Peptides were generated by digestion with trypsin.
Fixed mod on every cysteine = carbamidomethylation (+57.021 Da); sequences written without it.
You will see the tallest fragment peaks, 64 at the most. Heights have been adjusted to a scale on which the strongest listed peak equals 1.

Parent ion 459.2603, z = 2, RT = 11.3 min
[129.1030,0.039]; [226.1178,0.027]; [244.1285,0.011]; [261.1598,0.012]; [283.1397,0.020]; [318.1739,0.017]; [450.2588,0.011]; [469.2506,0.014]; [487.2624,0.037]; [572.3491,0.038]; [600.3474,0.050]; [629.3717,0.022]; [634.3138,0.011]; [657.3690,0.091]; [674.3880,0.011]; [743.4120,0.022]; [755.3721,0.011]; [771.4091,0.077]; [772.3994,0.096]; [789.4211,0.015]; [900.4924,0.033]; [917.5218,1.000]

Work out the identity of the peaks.
y2 +NK = 261.1598; y3 +G = 318.1739; b5 = 487.2624; b6 +L = 600.3474; b7 +G = 657.3690; b8 +N = 771.4091; y1-H2O = 129.1030; y2-NH3 = 244.1285; y8-H2O = 743.4120; b5-H2O = 469.2506; a6 = 572.3491; a7 = 629.3717; parent-H2O++ = 450.2588; parent = 917.5218

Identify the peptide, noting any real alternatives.
RGSVSLGNK
Probability correct: 99%

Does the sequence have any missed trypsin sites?
1, located after R1.

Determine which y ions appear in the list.
y2 and y3.